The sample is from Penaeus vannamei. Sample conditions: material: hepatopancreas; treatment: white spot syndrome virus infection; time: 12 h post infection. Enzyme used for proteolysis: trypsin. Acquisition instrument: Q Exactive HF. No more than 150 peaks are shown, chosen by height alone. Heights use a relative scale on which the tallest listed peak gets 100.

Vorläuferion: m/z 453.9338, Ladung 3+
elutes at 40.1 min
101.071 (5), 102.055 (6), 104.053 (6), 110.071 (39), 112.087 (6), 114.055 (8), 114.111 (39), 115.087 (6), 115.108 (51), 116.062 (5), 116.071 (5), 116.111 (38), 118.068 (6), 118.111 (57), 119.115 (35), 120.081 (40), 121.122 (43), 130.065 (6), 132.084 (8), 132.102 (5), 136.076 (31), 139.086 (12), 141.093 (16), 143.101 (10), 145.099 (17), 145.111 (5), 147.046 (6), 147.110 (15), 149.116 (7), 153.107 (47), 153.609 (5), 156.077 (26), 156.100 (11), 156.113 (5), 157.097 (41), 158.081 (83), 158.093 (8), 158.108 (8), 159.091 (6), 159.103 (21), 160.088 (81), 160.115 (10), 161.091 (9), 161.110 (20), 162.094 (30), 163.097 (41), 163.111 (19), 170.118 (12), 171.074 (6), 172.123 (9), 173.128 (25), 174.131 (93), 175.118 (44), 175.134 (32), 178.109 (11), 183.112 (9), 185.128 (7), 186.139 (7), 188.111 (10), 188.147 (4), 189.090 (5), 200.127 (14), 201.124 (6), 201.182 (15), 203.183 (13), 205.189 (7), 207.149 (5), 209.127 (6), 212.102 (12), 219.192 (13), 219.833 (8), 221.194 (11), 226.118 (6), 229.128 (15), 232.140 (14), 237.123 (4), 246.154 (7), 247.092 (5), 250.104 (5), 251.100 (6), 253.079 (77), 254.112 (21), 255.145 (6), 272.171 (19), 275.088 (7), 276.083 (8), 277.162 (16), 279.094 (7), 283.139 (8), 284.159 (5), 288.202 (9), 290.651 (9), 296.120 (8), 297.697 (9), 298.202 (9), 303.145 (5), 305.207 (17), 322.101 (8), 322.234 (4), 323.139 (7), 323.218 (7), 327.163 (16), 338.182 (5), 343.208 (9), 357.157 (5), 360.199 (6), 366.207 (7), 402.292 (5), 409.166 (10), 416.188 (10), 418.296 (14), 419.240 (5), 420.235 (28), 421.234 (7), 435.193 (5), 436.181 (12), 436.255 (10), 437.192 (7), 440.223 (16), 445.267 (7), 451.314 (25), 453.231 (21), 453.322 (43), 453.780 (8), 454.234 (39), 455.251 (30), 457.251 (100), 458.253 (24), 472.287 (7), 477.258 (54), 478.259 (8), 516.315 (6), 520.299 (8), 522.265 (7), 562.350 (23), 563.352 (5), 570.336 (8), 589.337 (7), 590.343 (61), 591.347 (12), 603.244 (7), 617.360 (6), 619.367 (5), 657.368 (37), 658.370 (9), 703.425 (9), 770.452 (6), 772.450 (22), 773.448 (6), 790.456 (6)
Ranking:
1. (itraq8)-DGLLSIPNAR 0.99
Calculated monoisotopic mass: 1358.7825 Da | Precursor mass error: -2.1 ppm | Share of listed intensity explained: 32% | Backbone bonds with an ion: 9 of 9 | Source protein: Putative basement membrane-specific heparan sulfate proteoglycan core protein isoform X11 (C7M84_005268, A0A3R7SUV3) | Residues: 863-872 | Taxon: Penaeus vannamei
Fragment matches: 457.251 is y(4), 590.343 is b(3), 118.111 is reporter ion, 477.258 is b(2), 115.108 is reporter ion, 175.118 is y(1), 121.122 is reporter ion, 114.111 is reporter ion, 116.111 is reporter ion, 657.368 is y(6), 119.115 is reporter ion, 420.235 is b(1), 458.253 is y(4) 13C, 562.350 is a(3), 772.450 is b(5)-18, 277.162 is y(5)-17(2+), 440.223 is y(4)-17, 229.128 is y(4)(2+), 591.347 is b(3) 13C, 658.370 is y(6) 13C, 703.425 is b(4), 283.139 is int. PNA, 478.259 is b(2) 13C, 570.336 is y(5), 158.093 is y(1)-17, 246.154 is y(2), 790.456 is b(5), 773.448 is b(5)-18 13C, 360.199 is y(3), 770.452 is y(7), 112.087 is immonium R-17, 563.352 is a(3) 13C